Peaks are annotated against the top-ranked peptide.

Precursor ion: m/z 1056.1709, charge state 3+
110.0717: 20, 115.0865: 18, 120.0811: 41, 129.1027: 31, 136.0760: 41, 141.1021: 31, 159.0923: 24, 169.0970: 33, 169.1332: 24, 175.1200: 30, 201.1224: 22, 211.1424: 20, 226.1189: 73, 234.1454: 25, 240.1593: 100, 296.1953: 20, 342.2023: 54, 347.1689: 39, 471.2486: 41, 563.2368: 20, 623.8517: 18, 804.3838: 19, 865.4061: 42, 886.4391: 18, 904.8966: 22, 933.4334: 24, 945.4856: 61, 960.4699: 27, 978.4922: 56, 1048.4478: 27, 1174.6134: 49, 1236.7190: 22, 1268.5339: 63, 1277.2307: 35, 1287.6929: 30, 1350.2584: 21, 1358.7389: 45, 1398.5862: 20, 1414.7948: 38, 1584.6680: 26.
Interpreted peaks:
- immonium H, 110.0717
- immonium Y, 136.0760
- int AP-CO, 141.1021
- immonium W, 159.0923
- int AP, 169.0970
- y1, 175.1200
- int PQ, 226.1189
- y3, 347.1689
- y5, 563.2368
- y7, 804.3838
- b8, 865.4061
- y15++, 904.8966
- y8, 933.4334
- b9-H2O, 960.4699
- b9, 978.4922
- y9, 1048.4478
- b11, 1174.6134
- y11, 1268.5339
- b12, 1287.6929
- b13, 1358.7389
Proposed sequence: ELDALGHELPVLAPQWEGYDELQTDGN[Deamidated]R
Est. probability: 85%
PTMs: deamidation on N27 | Calculated monoisotopic mass: 3165.4891 Da | Explained intensity: 52% | Bonds covered: 12 of 27

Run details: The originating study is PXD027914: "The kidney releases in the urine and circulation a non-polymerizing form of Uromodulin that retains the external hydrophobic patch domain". Species sampled: Homo sapiens. Conditions of this sample: material: urine; method: Orbitrap Exploris 480, FAIMS 3 compensation voltages, 180 min gradient. The digest was prepared with trypsin. Ion dissociation was performed by HCD.